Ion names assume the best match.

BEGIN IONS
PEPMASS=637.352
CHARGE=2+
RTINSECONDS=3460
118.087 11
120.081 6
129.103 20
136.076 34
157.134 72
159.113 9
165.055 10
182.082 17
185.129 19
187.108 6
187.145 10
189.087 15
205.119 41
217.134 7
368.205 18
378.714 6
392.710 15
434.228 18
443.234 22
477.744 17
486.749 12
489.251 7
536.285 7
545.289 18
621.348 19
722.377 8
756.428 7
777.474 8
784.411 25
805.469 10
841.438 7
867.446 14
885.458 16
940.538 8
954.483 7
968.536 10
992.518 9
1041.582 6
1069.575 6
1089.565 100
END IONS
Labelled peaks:
1089.565 y10
157.134 a2
205.119 y2
136.076 immonium Y
621.348 int PNRPGV
185.129 b2
545.289 y10(2+)
368.205 int PNR
189.087 int TS
118.087 y1
968.536 b9
805.469 b8
992.518 y9
777.474 a8
722.377 y7
940.538 a9
536.285 y10-18(2+)
187.108 y2-18
1069.575 b10
1041.582 a10
Top hit: ALPNRPGVYTSV (secure)
Modifications: none
Molecular formula: C57H92N16O17
Monoisotopic mass: 1272.6826 Da
Intensity explained: 63%
Cleavages seen: 7 of 11
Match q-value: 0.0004
Protein match: Serine protease 33 (PRSS33, Q8NF86)
Location: 256-267
Organism: Homo sapiens
Order not shown by the fragments: A1-L2, N4-R5, P6-V8

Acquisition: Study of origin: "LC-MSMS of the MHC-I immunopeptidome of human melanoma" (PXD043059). Species of origin: Homo sapiens. Sample conditions: extract: MHC class I immunoprecipitated peptides. These peptides were analyzed without prior protease digestion. Spectra were acquired on orbitrap.